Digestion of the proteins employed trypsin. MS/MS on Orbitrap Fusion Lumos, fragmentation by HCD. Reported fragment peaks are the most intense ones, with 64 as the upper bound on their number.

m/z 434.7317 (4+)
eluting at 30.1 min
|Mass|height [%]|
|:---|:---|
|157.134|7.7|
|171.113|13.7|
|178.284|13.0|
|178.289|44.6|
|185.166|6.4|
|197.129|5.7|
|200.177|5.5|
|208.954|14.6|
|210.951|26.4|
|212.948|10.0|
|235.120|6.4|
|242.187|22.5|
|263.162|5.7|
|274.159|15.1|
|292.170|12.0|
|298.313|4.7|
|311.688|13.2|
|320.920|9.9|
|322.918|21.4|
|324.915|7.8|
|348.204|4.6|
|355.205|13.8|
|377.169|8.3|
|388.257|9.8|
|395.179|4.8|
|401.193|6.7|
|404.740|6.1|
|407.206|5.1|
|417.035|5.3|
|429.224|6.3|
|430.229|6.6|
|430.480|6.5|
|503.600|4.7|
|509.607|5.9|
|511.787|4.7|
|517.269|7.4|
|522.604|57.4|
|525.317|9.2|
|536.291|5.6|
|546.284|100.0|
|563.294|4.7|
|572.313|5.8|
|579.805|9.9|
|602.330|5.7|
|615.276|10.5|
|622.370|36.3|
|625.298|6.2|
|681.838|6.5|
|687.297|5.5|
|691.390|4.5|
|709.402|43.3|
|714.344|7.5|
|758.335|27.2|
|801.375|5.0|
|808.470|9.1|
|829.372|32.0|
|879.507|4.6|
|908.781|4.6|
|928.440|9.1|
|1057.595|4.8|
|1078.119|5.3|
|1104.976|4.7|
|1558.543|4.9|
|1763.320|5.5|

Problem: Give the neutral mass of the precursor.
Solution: Applying (m/z − 1.00728) × 4 yields 1734.898 Da.

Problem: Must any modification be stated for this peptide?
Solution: Yes. The peptide carries the following: methylation on E7.

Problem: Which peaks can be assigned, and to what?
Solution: 388.257 y3; 525.317 y4; 263.162 y4^2; 622.370 y5; 311.688 y5^2; 709.402 y6; 355.205 y6^2; 808.470 y7; 404.740 y7^2; 879.507 y8; 511.787 y9^2; 522.604 y13^3; 546.284 y14^3; 171.113 b2; 714.344 b6; 928.440 b8; 691.390 y6-H2O; 430.229 precursor-H2O^4; 235.120 int(PH); 348.204 int(PHL); 430.480 precursor-H2O^4 iso1

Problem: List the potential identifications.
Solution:
1. VAEREEE[Methyl]AVSPHLQK 0.85